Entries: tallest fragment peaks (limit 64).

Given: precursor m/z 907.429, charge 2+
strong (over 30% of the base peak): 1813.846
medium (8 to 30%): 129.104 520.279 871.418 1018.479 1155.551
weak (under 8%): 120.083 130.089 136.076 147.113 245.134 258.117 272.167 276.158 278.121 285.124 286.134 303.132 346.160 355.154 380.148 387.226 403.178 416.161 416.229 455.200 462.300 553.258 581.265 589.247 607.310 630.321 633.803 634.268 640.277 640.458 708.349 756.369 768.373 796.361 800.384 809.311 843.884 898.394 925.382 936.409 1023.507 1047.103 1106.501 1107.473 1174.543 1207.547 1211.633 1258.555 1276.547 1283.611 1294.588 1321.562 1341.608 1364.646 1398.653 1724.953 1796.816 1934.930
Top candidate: GASSIDQHFYTSPFEK [high]
Calculated monoisotopic mass: 1812.8319 Da | Explained intensity: 65% | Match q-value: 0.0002 | Protein's organism: Cucumis melo | Neutral mass: 1812.843 Da | Stretches of unproven order: G1-S4, P13-F14
What each peak is: 120.083 [imm(F)]; 129.104 [y1-H2O]; 130.089 [y1-NH3]; 136.076 [imm(Y)]; 147.113 [y1]; 276.158 [y2]; 285.124 [b4-H2O]; 303.132 [b4]; 520.279 [y4]; 607.310 [y5]; 633.803 [y10-NH3^2+]; 708.349 [y6]; 756.369 [y12^2+]; 796.361 [b8]; 871.418 [y7]; 1018.479 [y8]; 1106.501 [b10]; 1155.551 [y9]; 1207.547 [b11]; 1276.547 [b12-H2O]; 1283.611 [y10]; 1294.588 [b12]; 1398.653 [y11]; 1813.846 [precursor]

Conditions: The sample derives from Cucumis melo var. momordica. Recorded for this sample: material: phloem sap extracellular vesicles. Protein digestion was performed with trypsin. Mass spectrometer: TripleTOF 5600.